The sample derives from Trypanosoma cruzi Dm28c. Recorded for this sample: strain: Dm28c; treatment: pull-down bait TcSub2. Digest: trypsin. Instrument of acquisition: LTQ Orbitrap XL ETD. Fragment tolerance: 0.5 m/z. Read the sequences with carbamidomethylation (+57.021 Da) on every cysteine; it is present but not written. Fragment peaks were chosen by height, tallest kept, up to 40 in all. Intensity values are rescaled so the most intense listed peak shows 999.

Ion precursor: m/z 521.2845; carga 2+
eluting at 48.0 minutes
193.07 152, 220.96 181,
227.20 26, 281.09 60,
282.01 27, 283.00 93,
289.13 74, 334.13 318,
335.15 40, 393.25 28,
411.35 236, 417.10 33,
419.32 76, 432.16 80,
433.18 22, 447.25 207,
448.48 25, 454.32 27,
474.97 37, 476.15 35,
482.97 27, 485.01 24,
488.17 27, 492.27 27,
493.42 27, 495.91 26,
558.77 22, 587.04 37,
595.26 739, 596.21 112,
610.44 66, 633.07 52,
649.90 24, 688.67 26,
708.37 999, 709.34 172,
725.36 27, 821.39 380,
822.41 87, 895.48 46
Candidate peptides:
#1 GYIIYDVAK 99%
Mass error: +0.2 ppm
Bond coverage: 6 of 8
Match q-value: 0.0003
Order not fixed by the main ion series: G1-Y2, V7-A8
Annotated peaks: 432.16 -> y4+, 595.26 -> y5+, 708.37 -> y6+, 821.39 -> y7+, 411.35 -> y7++, 220.96 -> b2+, 334.13 -> b3+, 447.25 -> b4+, 725.36 -> b6+, 895.48 -> b8+, 193.07 -> a2+, 419.32 -> a4+, 433.18 -> y4+ M+1, 596.21 -> y5+ M+1, 709.34 -> y6+ M+1, 822.41 -> y7+ M+1